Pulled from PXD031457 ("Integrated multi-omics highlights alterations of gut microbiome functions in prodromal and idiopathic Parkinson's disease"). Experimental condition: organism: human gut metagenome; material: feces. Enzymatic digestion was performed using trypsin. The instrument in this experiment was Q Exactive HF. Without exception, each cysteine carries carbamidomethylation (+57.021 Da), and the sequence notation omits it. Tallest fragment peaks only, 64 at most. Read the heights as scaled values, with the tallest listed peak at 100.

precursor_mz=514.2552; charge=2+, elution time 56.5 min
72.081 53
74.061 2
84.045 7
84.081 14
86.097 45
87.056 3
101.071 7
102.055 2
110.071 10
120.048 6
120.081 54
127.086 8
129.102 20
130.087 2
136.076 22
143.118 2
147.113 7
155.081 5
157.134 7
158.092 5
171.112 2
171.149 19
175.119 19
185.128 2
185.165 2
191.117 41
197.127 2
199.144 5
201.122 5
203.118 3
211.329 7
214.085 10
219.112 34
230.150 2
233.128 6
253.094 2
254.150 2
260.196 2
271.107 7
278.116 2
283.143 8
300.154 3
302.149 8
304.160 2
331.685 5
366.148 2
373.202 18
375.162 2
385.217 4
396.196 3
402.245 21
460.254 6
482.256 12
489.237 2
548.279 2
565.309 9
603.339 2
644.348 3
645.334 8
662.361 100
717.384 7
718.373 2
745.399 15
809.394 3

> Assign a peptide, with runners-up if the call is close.
  AFM(ox)PYGGIR, probability 99%

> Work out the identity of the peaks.
Imm-L/I 86.097; Imm-F 120.081; Imm-Y 136.076; GI-CO internal 143.118; y1-NH3 158.092; GI internal 171.112; y1 175.119; a2 191.117; b2 219.112; YGG internal 278.116; b3-CH4SO 302.149; y6^2+ 331.685; b3 366.148; y4-NH3 385.217; y4 402.245; p-CH4SO^2+ 482.256; y5-NH3 548.279; y5 565.309; y6-NH3 645.334; y6 662.361; y7-CH4SO 745.399; y7 809.394

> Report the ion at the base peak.
The peak at m/z 662.361 is the ion y6, which here means the last 6 residues (PYGGIR), charge 1+.

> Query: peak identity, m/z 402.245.
The peak at m/z 402.245 is the ion y4, which here means the last 4 residues (GGIR), charge 1+.

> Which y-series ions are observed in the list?
y1, y4, y5, y6 and y7.